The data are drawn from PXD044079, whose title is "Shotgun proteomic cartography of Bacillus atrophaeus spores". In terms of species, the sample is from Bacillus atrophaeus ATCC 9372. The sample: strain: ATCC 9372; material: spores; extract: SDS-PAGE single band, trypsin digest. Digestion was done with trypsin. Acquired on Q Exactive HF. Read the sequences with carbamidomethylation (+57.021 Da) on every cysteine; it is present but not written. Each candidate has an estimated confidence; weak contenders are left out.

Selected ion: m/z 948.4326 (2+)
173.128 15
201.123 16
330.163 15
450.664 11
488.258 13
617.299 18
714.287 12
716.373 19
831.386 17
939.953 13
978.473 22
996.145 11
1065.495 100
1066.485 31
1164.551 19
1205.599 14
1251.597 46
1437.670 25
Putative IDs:
#1 SLEEGESVSFDVEQGQR, 0.99
Modified residues: none
Calculated mass: 1894.8545 Da
Explained intensity: 81%
Backbone bonds with an ion: 10 of 16
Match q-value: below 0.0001
Species: Bacillus atrophaeus
Stretches of unproven order: S1-L2, G5-E6, F10-D11, Q14-R17
Peak assignments: y(4) = 488.258 | y(5) = 617.299 | y(6) = 716.373 | y(8) = 978.473 | y(9) = 1065.495 | y(10) = 1164.551 | y(11) = 1251.597 | y(13) = 1437.670 | b(2) = 201.123 | b(3) = 330.163 | b(8) = 831.386 | b(7)-H2O = 714.287 | a(2) = 173.128